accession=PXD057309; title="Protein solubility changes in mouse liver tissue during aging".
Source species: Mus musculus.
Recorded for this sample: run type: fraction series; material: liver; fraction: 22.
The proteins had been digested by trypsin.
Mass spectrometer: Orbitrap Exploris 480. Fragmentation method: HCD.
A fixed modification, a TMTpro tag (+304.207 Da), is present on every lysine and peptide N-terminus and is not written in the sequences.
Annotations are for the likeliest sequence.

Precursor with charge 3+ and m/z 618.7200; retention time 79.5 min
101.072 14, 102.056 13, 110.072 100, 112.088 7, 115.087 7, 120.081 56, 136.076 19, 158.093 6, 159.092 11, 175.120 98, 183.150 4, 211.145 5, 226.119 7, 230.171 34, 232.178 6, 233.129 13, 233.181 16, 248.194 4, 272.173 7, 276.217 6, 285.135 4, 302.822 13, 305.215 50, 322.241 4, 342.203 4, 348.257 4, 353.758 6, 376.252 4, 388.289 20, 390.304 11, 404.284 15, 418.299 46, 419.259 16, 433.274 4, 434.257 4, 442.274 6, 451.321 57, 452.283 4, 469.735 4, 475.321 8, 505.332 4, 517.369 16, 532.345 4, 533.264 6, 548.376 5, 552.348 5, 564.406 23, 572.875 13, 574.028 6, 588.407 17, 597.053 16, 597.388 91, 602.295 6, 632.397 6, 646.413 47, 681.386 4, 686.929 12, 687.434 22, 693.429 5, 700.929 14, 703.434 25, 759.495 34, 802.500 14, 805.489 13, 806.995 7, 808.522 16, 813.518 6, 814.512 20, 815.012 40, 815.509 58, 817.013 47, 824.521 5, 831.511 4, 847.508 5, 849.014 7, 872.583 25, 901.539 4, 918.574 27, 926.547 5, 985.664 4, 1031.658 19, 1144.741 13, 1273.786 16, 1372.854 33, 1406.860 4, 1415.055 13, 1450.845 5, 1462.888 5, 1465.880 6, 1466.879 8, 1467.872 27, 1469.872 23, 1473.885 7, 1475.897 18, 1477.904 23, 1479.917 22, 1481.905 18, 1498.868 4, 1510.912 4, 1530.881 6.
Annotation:
175.120	y_1 +R
418.299	b_1 +I
517.369	b_2 +V
646.413	b_3 +E
759.495	b_4 +I
872.583	b_5 +L
985.664	b_6 +L
158.093	y_1-NH3
805.489	y_4-CH4SO
918.574	y_5-CH4SO
1031.658	y_6-CH4SO
1144.741	y_7-CH4SO
1273.786	y_8-CH4SO
1372.854	y_9-CH4SO
831.511	b_9-H2O^2+
390.304	a_1
597.388	prec-CH4SO^3+
102.056	E immonium
112.088	R-NH3 immonium
305.215	tag ion
Call: IVEILLM[Oxidation]KDR (prob. 0.99)
PTMs: oxidation on M7
Formula: C71[13C]14H150N16[15N]4O22S
Theoretical neutral mass: 1853.1305 Da
Precursor error: +4.1 ppm
Matched intensity: 34%
Backbone bonds with an ion: 7 of 9
Measured neutral mass: 1853.138 Da